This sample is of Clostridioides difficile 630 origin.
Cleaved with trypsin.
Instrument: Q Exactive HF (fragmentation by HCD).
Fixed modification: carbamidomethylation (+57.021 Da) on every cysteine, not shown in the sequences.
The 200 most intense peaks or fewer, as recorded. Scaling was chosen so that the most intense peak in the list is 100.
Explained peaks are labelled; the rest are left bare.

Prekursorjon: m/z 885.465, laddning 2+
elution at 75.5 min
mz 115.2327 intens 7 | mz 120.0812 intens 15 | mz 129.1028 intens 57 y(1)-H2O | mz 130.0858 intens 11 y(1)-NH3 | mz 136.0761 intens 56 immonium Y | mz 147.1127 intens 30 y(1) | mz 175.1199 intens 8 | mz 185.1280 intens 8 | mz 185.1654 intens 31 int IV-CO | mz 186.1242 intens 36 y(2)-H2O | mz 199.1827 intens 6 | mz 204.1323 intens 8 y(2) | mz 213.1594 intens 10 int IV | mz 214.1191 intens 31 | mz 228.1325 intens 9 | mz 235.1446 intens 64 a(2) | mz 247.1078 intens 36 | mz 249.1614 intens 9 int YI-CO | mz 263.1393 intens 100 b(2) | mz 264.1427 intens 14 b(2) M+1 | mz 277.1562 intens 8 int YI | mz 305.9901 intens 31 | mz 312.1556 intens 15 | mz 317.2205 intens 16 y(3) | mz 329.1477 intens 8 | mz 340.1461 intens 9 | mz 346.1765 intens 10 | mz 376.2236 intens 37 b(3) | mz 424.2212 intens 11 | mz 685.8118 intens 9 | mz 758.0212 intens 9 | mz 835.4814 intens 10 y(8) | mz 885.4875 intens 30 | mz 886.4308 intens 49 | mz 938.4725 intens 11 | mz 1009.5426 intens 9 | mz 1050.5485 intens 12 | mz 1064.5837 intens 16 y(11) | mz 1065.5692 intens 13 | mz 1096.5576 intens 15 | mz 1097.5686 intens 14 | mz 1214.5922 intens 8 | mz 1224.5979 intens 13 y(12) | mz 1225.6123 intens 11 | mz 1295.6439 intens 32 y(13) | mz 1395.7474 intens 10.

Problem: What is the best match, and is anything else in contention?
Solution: {"VYIVACGTAYNAGLLGK": "very high, 99%"}

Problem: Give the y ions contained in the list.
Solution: y1, y2, y3, y8, y11, y12 and y13.

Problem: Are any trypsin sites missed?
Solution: None present.

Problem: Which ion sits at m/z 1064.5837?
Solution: The ion y(11) gives the peak at m/z 1064.5837; it corresponds to the last 11 residues (GTAYNAGLLGK), charge 1+.